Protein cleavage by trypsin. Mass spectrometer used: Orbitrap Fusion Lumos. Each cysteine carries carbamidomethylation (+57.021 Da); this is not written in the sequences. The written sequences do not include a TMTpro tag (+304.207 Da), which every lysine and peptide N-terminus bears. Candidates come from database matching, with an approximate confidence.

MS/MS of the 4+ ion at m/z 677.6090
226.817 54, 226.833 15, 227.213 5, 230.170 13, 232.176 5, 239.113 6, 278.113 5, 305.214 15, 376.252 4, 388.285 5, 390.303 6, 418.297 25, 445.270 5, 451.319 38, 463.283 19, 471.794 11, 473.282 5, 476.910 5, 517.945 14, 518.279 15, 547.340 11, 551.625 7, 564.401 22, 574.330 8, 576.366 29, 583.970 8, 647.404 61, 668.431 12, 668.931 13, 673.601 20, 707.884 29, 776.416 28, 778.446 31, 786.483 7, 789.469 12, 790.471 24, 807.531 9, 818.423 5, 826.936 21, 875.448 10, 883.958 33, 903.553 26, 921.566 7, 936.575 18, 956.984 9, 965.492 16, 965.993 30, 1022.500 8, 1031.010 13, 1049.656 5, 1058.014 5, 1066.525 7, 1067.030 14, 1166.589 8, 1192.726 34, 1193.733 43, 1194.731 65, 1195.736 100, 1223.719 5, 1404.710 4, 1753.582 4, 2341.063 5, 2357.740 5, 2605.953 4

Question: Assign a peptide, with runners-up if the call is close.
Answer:
1) ASLAMYNTHEEVDRLVTGLQR: 99%

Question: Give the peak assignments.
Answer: y4 473.282; y5 574.330; y7 786.483; y8 2+ 471.794; y12 2+ 707.884; y13 2+ 776.416; y13 3+ 517.945; y14 2+ 826.936; y14 3+ 551.625; y15 2+ 883.958; y16 2+ 965.492; y17 2+ 1031.010; y18 2+ 1066.525; y20 2+ 1166.589; b1 376.252; b2 463.283; b3 576.366; b4 647.404; b5 778.446; y14-NH3 2+ 818.423; y15-NH3 2+ 875.448; y16-NH3 2+ 956.984; y17-NH3 2+ 1022.500; y18-NH3 2+ 1058.014; b2-H2O 445.270; whole tag 305.214; y13 3+ isotope 518.279; y16 2+ isotope 965.993; y18 2+ isotope 1067.030